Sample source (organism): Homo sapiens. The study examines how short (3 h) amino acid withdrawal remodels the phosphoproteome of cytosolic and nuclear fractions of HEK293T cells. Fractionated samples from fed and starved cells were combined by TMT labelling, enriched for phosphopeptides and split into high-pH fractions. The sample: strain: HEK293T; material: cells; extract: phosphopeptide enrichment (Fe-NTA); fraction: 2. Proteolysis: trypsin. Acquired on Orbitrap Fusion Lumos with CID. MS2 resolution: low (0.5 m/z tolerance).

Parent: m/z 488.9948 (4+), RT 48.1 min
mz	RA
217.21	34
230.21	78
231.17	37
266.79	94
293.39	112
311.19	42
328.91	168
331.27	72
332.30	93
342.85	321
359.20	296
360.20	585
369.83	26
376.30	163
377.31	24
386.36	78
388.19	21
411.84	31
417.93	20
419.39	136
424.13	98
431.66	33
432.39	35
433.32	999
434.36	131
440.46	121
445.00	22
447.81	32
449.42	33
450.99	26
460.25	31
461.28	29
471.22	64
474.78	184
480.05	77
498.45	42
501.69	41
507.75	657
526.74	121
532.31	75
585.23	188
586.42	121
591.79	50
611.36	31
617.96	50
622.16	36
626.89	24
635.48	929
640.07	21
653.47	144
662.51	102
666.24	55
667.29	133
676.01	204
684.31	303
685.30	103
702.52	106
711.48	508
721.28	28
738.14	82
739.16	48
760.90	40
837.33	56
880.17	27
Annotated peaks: [(376.30, "y1"), (433.32, "y2"), (532.31, "y3"), (266.79, "y3^2"), (591.79, "y9^2"), (635.48, "y10^2"), (359.20, "b1"), (585.23, "b3"), (342.85, "b4^2"), (611.36, "b9^2"), (711.48, "b11^2"), (760.90, "b12^2"), (662.51, "b11-98^2"), (702.52, "b11-18^2"), (331.27, "a1"), (460.25, "a2"), (676.01, "b10^2 or y11-18^2"), (684.31, "b4 or y12-98^2"), (377.31, "y1 M+1"), (434.36, "y2 M+1")]
Best hit: [TMT6plex]-EEPVSS[Phospho]GPEEAVGK[TMT6plex], 0.80 or [TMT6plex]-EEPVS[Phospho]SGPEEAVGK[TMT6plex], 0.20
Protein match: Nucleolar protein 56 (NOP56, O00567); Location: 565-578; Organism: Homo sapiens; Precursor neutral mass: 1951.950 Da